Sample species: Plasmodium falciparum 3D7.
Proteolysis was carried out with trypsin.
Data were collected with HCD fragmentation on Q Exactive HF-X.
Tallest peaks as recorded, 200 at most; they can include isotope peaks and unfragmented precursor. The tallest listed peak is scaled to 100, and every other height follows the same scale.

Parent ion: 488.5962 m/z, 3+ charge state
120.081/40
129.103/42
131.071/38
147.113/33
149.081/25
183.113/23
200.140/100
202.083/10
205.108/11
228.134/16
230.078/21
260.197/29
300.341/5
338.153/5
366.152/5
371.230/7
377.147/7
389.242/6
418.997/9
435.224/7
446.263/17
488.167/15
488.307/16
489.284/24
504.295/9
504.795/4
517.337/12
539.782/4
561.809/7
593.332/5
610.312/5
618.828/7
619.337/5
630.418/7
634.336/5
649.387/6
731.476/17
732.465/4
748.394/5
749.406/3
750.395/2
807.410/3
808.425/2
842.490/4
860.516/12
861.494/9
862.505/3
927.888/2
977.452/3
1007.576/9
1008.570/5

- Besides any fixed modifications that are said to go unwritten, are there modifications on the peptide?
  None.

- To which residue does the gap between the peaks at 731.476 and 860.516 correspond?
  Here the gap is 129.040, a match for glutamate (E) with its residue mass of 129.043.

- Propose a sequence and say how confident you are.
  {"NINDFETLKELK": "firm, 99%"}

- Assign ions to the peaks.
  147.113 y1
260.197 y2
389.242 y3
517.337 y4
630.418 y5
731.476 y6
860.516 y7
1007.576 y8
504.295 y8++
561.809 y9++
618.828 y10++
228.134 b2
129.103 y1-H2O
371.230 y3-H2O
842.490 y7-H2O
610.312 y10-NH3++
200.140 a2
202.083 int. ND-CO
230.078 int. ND
377.147 int. NDF
120.081 F immonium
504.795 y8++ M+1
1008.570 y8 M+1

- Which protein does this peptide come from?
  Acidic leucine-rich nuclear phosphoprotein 32-related protein (PF14_0257, Q8ILI6), residues 119 to 130.

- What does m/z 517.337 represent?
  The ion y4 gives the peak at m/z 517.337; it corresponds to the last 4 residues (KELK), charge 1+.

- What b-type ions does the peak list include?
  b2.